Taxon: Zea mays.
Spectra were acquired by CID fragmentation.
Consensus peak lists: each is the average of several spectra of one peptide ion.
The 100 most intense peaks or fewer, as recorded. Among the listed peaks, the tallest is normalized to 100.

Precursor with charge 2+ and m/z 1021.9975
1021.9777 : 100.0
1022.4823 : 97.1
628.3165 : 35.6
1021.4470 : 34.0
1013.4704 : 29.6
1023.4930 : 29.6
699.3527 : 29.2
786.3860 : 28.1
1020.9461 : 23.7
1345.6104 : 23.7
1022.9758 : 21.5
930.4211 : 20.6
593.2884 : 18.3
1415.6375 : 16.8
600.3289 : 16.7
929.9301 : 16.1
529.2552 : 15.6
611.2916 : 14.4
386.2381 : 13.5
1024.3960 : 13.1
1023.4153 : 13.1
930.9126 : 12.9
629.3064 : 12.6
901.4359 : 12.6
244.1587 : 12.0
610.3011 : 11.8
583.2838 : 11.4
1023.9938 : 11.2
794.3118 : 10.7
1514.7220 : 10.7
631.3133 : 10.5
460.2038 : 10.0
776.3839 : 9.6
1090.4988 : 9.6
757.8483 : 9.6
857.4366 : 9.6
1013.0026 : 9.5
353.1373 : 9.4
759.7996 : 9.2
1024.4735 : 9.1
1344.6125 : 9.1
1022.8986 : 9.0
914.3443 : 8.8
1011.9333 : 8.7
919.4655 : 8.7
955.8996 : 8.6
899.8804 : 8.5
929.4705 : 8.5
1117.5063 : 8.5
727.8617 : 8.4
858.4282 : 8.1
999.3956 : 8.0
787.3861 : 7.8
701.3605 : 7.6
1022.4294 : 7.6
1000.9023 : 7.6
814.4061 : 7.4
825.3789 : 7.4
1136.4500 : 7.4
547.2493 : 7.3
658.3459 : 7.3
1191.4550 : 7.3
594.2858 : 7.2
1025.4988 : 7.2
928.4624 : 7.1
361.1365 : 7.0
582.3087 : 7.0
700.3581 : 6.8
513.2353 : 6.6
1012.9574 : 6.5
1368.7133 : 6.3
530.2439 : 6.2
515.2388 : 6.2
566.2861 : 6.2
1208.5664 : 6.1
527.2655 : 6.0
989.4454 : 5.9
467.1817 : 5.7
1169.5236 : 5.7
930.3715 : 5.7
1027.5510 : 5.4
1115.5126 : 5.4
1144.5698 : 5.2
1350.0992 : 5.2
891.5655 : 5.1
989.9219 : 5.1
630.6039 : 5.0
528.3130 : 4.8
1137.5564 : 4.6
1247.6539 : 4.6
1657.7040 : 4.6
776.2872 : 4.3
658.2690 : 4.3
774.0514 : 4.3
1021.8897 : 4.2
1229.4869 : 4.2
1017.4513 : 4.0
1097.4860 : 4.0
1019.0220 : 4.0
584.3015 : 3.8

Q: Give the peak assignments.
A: 244.1587 [y2 +PK], 386.2381 [y4 +AA], 528.3130 [y6 +AA], 857.4366 [y9 +AEE], 928.4624 [y10 +A], 1027.5510 [y11 +V], 629.3064 [y13++ +DD], 1344.6125 [y14 +S], 1415.6375 [y15 +A], 1514.7220 [y16 +V], 757.8483 [y16++], 929.9301 [y19++ +TNE], 529.2552 [b5], 628.3165 [b6 +V], 699.3527 [b7 +A], 786.3860 [b8 +S], 901.4359 [b9 +D], 1115.5126 [b11 +DV], 1657.7040 [b17], 610.3011 [b6-H2O], 611.2916 [b6-NH3], 999.3956 [b10-NH3], 1097.4860 [b11-H2O], 1169.5236 [b12-NH3], 600.3289 [a6], 1013.0026 [precursor-H2O++], 1013.4704 [precursor-NH3++], 1021.9777 [precursor++], 700.3581 [b7 isotope], 787.3861 [b8 isotope], 858.4282 [y9 isotope], 930.4211 [y19++ isotope], 930.9126 [y19++ 2nd isotope], 1022.4823 [precursor++ isotope], 1022.9758 [precursor++ 2nd isotope], 1023.4930 [precursor++ 3rd isotope]

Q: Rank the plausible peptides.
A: ALTNEVASDDVAAEEAAAAPK - very strong